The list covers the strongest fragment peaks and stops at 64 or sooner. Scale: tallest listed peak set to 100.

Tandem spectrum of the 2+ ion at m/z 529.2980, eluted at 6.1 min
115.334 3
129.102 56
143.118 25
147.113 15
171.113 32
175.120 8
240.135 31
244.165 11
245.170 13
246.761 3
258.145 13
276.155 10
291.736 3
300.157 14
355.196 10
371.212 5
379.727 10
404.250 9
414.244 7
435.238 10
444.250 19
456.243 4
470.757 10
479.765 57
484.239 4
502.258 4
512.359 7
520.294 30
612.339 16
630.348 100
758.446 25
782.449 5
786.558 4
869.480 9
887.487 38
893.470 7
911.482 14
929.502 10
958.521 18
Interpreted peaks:
147.11  y_1 +K
276.16  y_2 +E
404.25  y_3 +K
630.35  y_5 +PE
758.45  y_6 +K
379.73  y_6^2
887.49  y_7 +E
444.25  y_7^2
958.52  y_8 +A
479.77  y_8^2
171.11  b_2 +VA
300.16  b_3 +E
782.45  b_7
911.48  b_8 +E
456.24  b_8^2
129.10  y_1-H2O
258.15  y_2-H2O
612.34  y_5-H2O
371.21  y_6-NH3^2
869.48  y_7-H2O
435.24  y_7-H2O^2
470.76  y_8-H2O^2
893.47  b_8-H2O
143.12  a_2
520.29  parent-H2O^2
355.20  int(EKP)
484.24  int(EKPE)
Potential peptides: {"VAEKPEKEK": "99%"}
Monoisotopic mass: 1056.5815 Da
Error: -0.1 ppm
Matched intensity: 84%
Neutral mass: 1056.581 Da
Termini: one end was not made by the enzyme

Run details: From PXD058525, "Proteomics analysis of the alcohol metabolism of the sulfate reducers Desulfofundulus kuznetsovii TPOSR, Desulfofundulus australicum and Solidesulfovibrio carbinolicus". Sample details: organism: Desulfofundulus kuznetsovii; strain: TPOSR; material: cells; genotype: wild type; treatment: electron donor: lactate (control); dose: 20 mM; time: mid-exponential phase; setting: 55 °C. Protein cleavage by trypsin. Precursors were fragmented using HCD; instrument: Orbitrap Exploris 480.